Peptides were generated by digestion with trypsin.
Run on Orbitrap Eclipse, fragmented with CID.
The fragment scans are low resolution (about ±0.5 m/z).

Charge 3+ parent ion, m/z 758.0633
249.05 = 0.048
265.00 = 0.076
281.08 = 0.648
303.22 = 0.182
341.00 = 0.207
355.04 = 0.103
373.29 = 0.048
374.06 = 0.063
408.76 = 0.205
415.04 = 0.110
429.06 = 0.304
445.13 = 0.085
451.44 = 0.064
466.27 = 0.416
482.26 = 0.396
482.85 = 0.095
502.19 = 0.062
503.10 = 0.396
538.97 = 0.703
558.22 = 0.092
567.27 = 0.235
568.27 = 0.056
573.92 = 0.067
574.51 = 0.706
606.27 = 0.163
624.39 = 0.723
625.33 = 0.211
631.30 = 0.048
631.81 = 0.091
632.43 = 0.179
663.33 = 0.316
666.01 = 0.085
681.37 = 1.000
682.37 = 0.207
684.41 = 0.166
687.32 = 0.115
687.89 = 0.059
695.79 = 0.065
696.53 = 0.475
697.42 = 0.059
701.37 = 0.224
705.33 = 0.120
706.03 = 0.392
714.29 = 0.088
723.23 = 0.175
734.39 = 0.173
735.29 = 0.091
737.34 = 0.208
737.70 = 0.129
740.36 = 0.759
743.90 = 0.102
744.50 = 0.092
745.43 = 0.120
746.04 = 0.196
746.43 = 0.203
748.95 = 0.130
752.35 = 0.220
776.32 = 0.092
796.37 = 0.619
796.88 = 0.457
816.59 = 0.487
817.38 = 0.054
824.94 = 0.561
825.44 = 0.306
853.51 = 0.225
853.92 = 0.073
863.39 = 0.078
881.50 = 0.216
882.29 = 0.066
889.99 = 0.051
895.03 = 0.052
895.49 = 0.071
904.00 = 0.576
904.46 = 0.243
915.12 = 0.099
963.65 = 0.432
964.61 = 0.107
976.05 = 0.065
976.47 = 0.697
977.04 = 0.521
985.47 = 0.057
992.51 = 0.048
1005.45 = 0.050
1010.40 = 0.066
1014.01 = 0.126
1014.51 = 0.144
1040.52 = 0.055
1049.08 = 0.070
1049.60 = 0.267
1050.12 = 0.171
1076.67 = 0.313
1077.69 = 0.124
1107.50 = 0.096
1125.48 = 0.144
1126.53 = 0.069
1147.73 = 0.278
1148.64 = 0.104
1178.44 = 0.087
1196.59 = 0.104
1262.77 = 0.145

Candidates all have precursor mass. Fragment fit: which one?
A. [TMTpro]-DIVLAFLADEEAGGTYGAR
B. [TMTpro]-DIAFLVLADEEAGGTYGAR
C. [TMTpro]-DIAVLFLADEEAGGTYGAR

Answer: A
Ion types: b and y; matched: 18 for A, 16 for B and 16 for C.

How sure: 99%
Annotation: {"y3": 303.22, "y4": 466.27, "y5": 567.27, "y5 M+1": 568.27, "y6": 624.39, "y6 M+1": 625.33, "b9++": 631.81, "b3": 632.43, "y7": 681.37, "y7 M+1": 682.37, "b10++": 696.53, "y8-H2O": 734.39, "y8-H2O M+1": 735.29, "b4": 745.43, "b12++": 796.37, "b5": 816.59, "b13++": 824.94, "b14++": 853.51, "y9-H2O": 863.39, "y9": 881.50, "b15-H2O++": 895.03, "b15++": 904.00, "b6": 963.65, "b6 M+1": 964.61, "b16++": 985.47, "y10-H2O": 992.51, "y10": 1010.40, "b17++": 1014.51, "b18-H2O++": 1040.52, "b18++": 1049.60, "b7": 1076.67, "b7 M+1": 1077.69, "y11-H2O": 1107.50, "y11": 1125.48, "y11 M+1": 1126.53, "b8": 1147.73, "b8 M+1": 1148.64, "y12": 1196.59, "b9": 1262.77}